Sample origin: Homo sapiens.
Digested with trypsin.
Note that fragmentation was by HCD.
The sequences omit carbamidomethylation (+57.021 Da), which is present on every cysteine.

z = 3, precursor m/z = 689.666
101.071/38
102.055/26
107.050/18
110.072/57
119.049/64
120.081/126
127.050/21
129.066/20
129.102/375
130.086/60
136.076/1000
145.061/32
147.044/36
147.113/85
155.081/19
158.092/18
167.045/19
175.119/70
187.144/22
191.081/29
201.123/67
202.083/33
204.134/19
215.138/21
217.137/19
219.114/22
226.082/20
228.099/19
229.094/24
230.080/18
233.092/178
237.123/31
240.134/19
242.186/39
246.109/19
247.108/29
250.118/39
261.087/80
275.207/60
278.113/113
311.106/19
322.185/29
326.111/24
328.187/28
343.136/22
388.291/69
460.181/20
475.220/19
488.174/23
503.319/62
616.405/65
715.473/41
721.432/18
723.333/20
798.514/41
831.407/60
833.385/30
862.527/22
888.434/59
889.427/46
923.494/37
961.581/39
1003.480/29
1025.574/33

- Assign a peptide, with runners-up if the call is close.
  YNSGTYNNQYM(+15.99)VLDLKK
Confidence: 99%

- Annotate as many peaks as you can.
  imm Q 101.071, internal SG-H2O 127.050, y1-H2O 129.102, y1-NH3 130.086, imm Y 136.076, internal SG 145.061, y1 147.113, internal NS 202.083, internal SGT-H2O 228.099, internal NN 229.094, internal LK 242.186, internal SGT 246.109, a2 250.118, b2-NH3 261.087, y2 275.207, b2 278.113, internal YM(+15.99) 311.106, internal VLD 328.187, y3 388.291, internal M(+15.99)VLD 475.220, y4 503.319, y5 616.405, y6 715.473, y7-CH4SO 798.514, y8 1025.574

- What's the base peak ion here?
  Assignment for m/z 136.076: imm Y, i.e. the immonium ion of tyrosine.